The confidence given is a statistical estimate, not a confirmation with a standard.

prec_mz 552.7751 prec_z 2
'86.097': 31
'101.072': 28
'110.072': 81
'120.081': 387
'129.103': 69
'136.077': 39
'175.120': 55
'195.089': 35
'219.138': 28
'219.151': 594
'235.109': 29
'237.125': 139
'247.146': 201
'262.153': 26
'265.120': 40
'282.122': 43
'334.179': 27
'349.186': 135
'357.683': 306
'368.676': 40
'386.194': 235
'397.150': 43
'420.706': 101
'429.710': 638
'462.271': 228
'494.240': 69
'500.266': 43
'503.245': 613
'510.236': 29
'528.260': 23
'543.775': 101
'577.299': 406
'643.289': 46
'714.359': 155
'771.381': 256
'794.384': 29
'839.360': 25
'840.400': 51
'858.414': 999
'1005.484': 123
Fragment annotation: 175.120 = y1 +R, 262.153 = y2 +S, 349.186 = y3 +S, 462.271 = y4 +I, 577.299 = y5 +D, 714.359 = y6 +H, 357.683 = y6^2, 771.381 = y7 +G, 386.194 = y7^2, 858.414 = y8 +S, 429.710 = y8^2, 1005.484 = y9 +F, 503.245 = y9^2, 247.146 = b2 +VF, 334.179 = b3 +S, 528.260 = b5 +GH, 643.289 = b6 +D, 840.400 = y8-18, 420.706 = y8-18^2, 494.240 = y9-18^2, 219.151 = a2, 500.266 = a5, 543.775 = precursor-18^2, 195.089 = int. GH, 235.109 = int. FS, 282.122 = int. SGH, 397.150 = int. SGHD, 86.097 = L/I immonium, 110.072 = H immonium, 120.081 = F immonium
Rank 1: VFSGHDISSR
Match confidence: confident
Other candidates: none
Modified residues: none; Formula: C47H73N15O16; Error: -0.3 ppm; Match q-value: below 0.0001; Precursor neutral mass: 1103.536 Da; Order not shown by the fragments: none

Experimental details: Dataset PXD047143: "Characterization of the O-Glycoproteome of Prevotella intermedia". Sample species: Prevotella intermedia ATCC 25611 = DSM 20706. Recorded for this sample: strain: ATCC 25611. The proteins were cleaved with trypsin. Note that the instrument was Orbitrap Fusion Lumos.